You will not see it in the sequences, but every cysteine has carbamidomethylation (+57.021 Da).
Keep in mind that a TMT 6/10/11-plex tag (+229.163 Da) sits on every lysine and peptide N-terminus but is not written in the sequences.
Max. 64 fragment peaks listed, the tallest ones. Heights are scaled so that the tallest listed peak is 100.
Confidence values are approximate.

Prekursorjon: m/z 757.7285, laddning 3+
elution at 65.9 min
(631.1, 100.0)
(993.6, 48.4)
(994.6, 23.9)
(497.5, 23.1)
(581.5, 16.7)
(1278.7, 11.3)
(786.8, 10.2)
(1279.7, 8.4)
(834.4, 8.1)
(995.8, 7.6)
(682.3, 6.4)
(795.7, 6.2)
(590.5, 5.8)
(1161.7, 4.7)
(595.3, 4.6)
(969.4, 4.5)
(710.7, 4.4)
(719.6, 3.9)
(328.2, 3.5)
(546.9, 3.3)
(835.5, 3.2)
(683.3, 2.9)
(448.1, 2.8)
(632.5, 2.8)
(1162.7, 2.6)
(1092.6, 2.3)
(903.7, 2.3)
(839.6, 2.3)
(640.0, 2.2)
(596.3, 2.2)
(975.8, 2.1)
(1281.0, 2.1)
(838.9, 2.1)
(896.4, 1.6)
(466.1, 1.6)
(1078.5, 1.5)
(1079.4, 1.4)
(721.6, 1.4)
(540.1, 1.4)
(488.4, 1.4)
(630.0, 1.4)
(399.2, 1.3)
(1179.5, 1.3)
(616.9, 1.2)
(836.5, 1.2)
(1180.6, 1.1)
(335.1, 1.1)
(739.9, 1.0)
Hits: {"VDQFDPFTVPTISFICR": "99%"}
Monoisotopic mass: 2270.1608 Da
Share of listed intensity explained: 81%
Bond coverage: 6 of 16
Species: Homo sapiens
Neutral mass: 2270.164 Da
Peak annotations: 448.1 [y3 +ICR], 595.3 [y4 +F], 682.3 [y5 +S], 993.6 [y8 +PTI], 497.5 [y8++], 1092.6 [y9 +V], 546.9 [y9++], 834.4 [b5], 1179.5 [b8 +PFT], 590.5 [b8++], 1278.7 [b9 +V], 640.0 [b9++], 838.9 [b13++], 581.5 [b8-H2O++], 631.1 [b9-H2O++], 786.8 [b12-H2O++], 596.3 [y4 isotope], 683.3 [y5 isotope], 835.5 [b5 isotope], 994.6 [y8 isotope], 1180.6 [b8 isotope], 1279.7 [b9 isotope]

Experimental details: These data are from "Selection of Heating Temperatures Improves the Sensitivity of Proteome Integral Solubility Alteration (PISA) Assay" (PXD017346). The specimen is from Homo sapiens. Sample conditions: material: cell line lysate. Proteins were subjected to digestion with trypsin. Fragmentation: CID; instrument: Orbitrap Fusion. Fragment tolerance: 0.5 m/z.